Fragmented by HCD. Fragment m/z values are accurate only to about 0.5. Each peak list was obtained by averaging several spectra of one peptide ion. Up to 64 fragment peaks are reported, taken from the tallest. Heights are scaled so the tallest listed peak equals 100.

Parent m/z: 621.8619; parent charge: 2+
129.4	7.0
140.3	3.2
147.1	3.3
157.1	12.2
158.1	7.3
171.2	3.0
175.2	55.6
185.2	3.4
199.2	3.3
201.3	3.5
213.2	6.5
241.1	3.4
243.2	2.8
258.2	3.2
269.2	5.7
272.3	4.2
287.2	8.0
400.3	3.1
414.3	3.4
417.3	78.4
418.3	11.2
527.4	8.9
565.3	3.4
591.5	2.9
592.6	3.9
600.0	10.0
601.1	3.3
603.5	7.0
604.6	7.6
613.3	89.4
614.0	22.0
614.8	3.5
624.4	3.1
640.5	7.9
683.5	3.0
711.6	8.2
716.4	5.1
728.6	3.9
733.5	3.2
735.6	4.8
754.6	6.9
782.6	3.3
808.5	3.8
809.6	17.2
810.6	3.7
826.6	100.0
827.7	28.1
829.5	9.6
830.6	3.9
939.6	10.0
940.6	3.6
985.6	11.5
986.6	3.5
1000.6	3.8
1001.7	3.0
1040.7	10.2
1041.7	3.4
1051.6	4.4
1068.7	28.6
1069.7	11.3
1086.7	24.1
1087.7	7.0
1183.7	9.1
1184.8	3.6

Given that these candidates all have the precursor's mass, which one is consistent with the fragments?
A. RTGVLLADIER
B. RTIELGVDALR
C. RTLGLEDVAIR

Answer: A

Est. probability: 0.99
Fragment assignments:
157.1: y1-H2O
175.2: y1
241.1: b2-NH3
258.2: b2
287.2: a3 or y2-NH3
400.3: y3-NH3
414.3: b4
417.3: y3
418.3: y3 13C
527.4: b5
603.5: y5
613.3: p-H2O^2+
640.5: b6
683.5: a7
711.6: b7
716.4: y6
808.5: b8-H2O
809.6: b8-NH3
810.6: b8-NH3 13C
826.6: b8
827.7: b8 13C
829.5: y7
830.6: y7 13C
939.6: b9
940.6: b9 13C
985.6: y9
986.6: y9 13C
1040.7: a10
1051.6: b10-NH3
1068.7: b10
1086.7: y10
1087.7: y10 13C